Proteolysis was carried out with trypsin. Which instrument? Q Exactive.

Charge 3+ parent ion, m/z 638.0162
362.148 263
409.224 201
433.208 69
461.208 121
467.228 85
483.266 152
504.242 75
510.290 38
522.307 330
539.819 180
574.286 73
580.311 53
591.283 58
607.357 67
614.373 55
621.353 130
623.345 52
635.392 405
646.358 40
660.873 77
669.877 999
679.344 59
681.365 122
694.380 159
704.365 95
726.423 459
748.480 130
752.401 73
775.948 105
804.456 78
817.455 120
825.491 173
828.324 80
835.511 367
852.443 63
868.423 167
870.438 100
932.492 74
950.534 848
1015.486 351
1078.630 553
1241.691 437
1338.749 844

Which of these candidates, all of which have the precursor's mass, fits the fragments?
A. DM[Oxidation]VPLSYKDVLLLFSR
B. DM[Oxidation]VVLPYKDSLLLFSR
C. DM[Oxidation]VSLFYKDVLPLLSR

Choice B, DM[Oxidation]VVLPYKDSLLLFSR.

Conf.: firm
Peak assignments:
y3: 409.224
b4: 461.208
y4: 522.307
y9 2+: 539.819
b5: 574.286
internal PYKDS: 591.283
y10 2+: 621.353
y5: 635.392
y11-H2O 2+: 660.873
y11 2+: 669.877
internal PYKDSL: 704.365
y12 2+: 726.423
y6: 748.480
y13 2+: 775.948
y14 2+: 825.491
y7: 835.511
y8: 950.534
y9: 1078.630
y10: 1241.691
y11: 1338.749